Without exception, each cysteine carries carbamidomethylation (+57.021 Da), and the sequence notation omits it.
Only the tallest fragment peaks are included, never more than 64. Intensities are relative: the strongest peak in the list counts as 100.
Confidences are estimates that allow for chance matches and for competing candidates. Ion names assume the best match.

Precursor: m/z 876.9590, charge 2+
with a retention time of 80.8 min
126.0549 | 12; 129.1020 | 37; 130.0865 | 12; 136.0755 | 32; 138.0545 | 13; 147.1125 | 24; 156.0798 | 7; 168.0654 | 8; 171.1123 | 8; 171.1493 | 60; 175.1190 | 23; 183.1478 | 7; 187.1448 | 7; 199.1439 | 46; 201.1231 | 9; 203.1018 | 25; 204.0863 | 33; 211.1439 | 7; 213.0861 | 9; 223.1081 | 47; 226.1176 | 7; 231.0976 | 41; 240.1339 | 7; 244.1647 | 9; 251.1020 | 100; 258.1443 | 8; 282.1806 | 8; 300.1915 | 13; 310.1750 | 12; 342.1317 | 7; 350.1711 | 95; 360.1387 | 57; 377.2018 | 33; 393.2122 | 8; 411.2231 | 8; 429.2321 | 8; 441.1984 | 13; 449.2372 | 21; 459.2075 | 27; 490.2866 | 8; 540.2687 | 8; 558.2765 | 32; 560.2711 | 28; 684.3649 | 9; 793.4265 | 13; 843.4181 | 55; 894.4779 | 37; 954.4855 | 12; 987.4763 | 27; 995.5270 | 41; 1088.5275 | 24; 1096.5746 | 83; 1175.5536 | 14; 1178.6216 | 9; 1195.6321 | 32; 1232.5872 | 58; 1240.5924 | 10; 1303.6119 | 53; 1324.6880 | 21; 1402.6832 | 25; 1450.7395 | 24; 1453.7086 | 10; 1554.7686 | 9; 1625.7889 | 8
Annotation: 129.1020 (y_1-H2O), 130.0865 (y_1-NH3), 147.1125 (y_1), 171.1493 (a_2), 199.1439 (b_2), 258.1443 (y_2-H2O), 282.1806 (b_3-H2O), 300.1915 (b_3), 342.1317 (internal TEE-H2O), 360.1387 (internal TEE), 377.2018 (y_3), 411.2231 (b_4-H2O), 429.2321 (b_4), 459.2075 (internal VTEE), 490.2866 (y_4), 540.2687 (b_5-H2O), 558.2765 (b_5), 793.4265 (y_7), 894.4779 (y_8), 995.5270 (y_9), 1096.5746 (y_10), 1178.6216 (y_11-NH3), 1195.6321 (y_11), 1324.6880 (y_12), 1453.7086 (y_13), 1554.7686 (y_14)
Peptide call: VVTEEVTTTTTTITEK (confidence 99%)
Modifications: none
Elemental formula: C74H129N17O31
Theoretical neutral mass: 1751.9040 Da
Precursor error: -0.3 ppm
Intensity explained: 42%
Backbone bonds with an ion: 11 of 15
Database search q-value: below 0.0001
From protein: Ankyrin-2 (Ank2, Q8C8R3)
Protein's organism: Mus musculus
Neutral mass: 1751.903 Da

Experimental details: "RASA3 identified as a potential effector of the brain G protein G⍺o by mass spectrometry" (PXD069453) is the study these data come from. Sample origin: Mus musculus. The digestion used trypsin. Acquired on Q Exactive Plus.